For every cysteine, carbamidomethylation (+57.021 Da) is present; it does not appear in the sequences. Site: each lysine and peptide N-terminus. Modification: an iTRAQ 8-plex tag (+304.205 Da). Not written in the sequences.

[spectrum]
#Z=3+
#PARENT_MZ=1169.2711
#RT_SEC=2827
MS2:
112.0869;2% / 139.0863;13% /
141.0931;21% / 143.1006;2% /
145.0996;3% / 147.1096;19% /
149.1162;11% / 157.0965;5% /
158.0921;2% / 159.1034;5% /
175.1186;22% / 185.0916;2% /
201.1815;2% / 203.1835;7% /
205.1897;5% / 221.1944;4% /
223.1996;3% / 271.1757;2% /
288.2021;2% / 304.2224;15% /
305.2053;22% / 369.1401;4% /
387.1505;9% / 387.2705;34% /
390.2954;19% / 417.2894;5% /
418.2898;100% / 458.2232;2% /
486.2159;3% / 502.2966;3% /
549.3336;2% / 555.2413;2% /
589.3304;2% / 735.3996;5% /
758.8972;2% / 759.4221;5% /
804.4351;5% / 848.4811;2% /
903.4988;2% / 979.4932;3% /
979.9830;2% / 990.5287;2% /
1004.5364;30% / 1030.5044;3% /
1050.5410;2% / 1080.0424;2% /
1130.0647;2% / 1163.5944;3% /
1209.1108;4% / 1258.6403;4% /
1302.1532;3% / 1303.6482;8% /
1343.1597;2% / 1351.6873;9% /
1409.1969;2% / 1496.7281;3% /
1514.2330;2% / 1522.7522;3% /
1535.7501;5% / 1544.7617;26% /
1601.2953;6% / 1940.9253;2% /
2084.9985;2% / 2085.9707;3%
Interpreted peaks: y1 at 175.1186; y2 at 288.2021; y3 at 387.2705; y4 at 502.2966; y5 at 589.3304; y7 at 759.4221; y10 at 1004.5364; y13 at 1303.6482; y15^2+ at 758.8972; y19^2+ at 979.4932; y22^2+ at 1130.0647; y24^2+ at 1209.1108; y25^2+ at 1258.6403; y26^2+ at 1302.1532; y27^2+ at 1351.6873; y28^2+ at 1409.1969; y31^2+ at 1544.7617; b1 at 418.2898; b5 at 804.4351; b6 at 903.4988; b7 at 990.5287; y1-NH3 at 158.0921; y2-NH3 at 271.1757; y19-NH3 at 1940.9253; y27-NH3^2+ at 1343.1597; y31-H2O^2+ at 1535.7501; b30-NH3^2+ at 1601.2953; a1 at 390.2954; prec-NH3^3+ at 1163.5944; int VG at 157.0965; int PS at 185.0916; int PSSD at 387.1505; int PSSDV at 486.2159; R-NH3 immonium at 112.0869
Ranked matches:
1. LPSSDVSVGTTVTPTGWGRPSDSASGISDVLR (prob. 99%)
Chemical formula: C143[13C]7H245N42[15N]O53; Error: -2.5 ppm; Matched intensity: 65%; Order not fixed by the main ion series: P2-S4, G9-T10, T11-T13, P14-W17, G18-R19, P20-D22, S23-S25, G26-I27

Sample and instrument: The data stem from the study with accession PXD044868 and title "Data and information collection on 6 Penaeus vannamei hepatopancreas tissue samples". Derived from Penaeus vannamei. Sample details: material: hepatopancreas; treatment: white spot syndrome virus infection; time: 12 h post infection. Cleavage enzyme: trypsin. For these measurements the instrument was Q Exactive HF.